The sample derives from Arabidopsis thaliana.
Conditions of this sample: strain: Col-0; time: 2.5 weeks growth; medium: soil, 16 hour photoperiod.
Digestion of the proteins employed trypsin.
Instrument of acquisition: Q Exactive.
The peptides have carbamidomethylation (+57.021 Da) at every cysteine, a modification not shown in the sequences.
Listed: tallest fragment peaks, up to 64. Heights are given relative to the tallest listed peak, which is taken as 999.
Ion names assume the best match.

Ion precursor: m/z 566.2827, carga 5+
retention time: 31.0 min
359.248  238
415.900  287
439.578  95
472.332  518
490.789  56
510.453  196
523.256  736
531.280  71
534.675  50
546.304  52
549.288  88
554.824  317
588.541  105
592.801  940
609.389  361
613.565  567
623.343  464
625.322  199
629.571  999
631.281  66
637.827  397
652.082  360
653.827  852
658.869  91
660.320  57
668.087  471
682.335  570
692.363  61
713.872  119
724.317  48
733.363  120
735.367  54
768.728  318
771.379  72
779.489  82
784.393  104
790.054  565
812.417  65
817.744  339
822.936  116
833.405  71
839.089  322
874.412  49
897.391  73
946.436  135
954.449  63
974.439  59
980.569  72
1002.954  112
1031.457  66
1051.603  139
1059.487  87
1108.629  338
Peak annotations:
* 359.248 = y3
* 415.900 = y12(3+)
* 439.578 = y13(3+)
* 472.332 = y4
* 490.789 = y9(2+)
* 546.304 = y11-17(2+)
* 554.824 = y11(2+)
* 609.389 = y5
* 623.343 = y12(2+)
* 658.869 = y13(2+)
* 779.489 = y7
* 790.054 = y22(3+)
* 822.936 = y16(2+)
* 839.089 = y23(3+)
* 980.569 = y9
* 1051.603 = y10
* 1108.629 = y11
Peptide: TGGPFGTM(ox)RFDAEQAHGANSGIHIALR
Confidence in the match: fairly confident, 90%
Competing matches: -
Elemental formula: C121H187N39O38S; Intensity explained: 32%; Backbone bonds with an ion: 12 of 26; Protein's organism: Arabidopsis thaliana; Measured neutral mass: 2826.377 Da